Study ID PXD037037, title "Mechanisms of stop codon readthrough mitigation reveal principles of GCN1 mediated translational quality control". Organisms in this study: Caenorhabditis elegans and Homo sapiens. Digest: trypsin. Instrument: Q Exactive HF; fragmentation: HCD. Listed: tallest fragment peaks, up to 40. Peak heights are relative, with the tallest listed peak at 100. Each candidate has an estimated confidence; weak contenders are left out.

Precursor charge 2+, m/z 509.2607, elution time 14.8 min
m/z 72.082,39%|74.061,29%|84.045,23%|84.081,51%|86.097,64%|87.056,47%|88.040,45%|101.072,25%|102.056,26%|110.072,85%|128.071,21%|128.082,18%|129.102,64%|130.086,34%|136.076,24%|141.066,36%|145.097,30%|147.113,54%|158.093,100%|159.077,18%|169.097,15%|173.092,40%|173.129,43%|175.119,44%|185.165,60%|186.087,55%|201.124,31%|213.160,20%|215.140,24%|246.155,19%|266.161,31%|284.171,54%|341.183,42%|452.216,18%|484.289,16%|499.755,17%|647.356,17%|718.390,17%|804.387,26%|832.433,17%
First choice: NANAYTVHK, 99%
Formula: C44H68N14O14; Calculated mass: 1016.5039 Da; Precursor error: +2.9 ppm; Explained intensity: 51%; Cleavages seen: 6 of 8; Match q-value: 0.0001; From protein: rRNA biogenesis protein RRP5 (let-716, Q18038); Protein positions: 1554-1562; Organism: Caenorhabditis elegans; Neutral mass: 1016.507 Da
Fragment matches:
m/z 72.082,39% Imm-V|74.061,29% Imm-T|84.045,23% ?|84.081,51% Imm-K-NH3|86.097,64% ?|87.056,47% a1|88.040,45% ?|101.072,25% ?|102.056,26% ?|110.072,85% Imm-H|128.071,21% ?|128.082,18% ?|129.102,64% y1-H2O|130.086,34% y1-NH3|136.076,24% Imm-Y|141.066,36% ?|145.097,30% ?|147.113,54% y1|158.093,100% a2|159.077,18% ?|169.097,15% ?|173.092,40% ?|173.129,43% ?|175.119,44% ?|185.165,60% ?|186.087,55% b2|201.124,31% ?|213.160,20% ?|215.140,24% ?|246.155,19% ?|266.161,31% y2-H2O|284.171,54% y2|341.183,42% ?|452.216,18% ?|484.289,16% y4|499.755,17% ?|647.356,17% y5|718.390,17% y6|804.387,26% ?|832.433,17% y7